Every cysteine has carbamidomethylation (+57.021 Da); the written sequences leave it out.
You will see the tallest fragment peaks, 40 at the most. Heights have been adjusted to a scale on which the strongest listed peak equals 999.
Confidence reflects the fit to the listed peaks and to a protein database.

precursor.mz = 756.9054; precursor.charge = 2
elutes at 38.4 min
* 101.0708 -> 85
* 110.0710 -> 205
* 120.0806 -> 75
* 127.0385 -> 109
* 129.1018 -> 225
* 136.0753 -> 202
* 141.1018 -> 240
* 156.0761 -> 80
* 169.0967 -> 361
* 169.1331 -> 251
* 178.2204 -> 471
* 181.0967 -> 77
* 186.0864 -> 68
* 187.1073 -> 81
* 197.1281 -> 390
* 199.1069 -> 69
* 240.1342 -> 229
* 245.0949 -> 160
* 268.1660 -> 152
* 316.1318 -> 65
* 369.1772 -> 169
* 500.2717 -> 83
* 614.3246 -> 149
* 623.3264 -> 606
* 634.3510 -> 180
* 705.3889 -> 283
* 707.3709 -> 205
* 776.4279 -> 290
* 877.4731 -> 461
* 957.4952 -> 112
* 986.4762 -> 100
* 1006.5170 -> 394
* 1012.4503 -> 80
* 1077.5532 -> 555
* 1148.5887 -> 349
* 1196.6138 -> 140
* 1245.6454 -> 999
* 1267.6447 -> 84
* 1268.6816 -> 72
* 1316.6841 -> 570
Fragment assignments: 141.1018 (int PA-CO); 169.0967 (int PA); 169.1331 (a2); 197.1281 (b2); 240.1342 (int APA); 268.1660 (b3); 369.1772 (int PAAE); 614.3246 (y13-H2O++); 623.3264 (y13++); 634.3510 (y6); 705.3889 (y7); 707.3709 (y15++); 776.4279 (y8); 877.4731 (y9); 1006.5170 (y10); 1077.5532 (y11); 1148.5887 (y12); 1245.6454 (y13); 1316.6841 (y14)
ID: VPAPAAETAASTARTV
Reliability: almost certain
Calculated mass: 1511.7944 Da; Precursor error: +1.2 ppm; Explained intensity: 72%; Bond coverage: 10 of 15; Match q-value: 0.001; Measured neutral mass: 1511.796 Da

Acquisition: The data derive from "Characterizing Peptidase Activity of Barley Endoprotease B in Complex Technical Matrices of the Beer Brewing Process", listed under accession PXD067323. Organisms in this study: Hordeum vulgare subsp. vulgare and Komagataella phaffii. Sample preparation did not include digestion with a protease. Fragmentation by HCD; spectra measured on Orbitrap Fusion Lumos.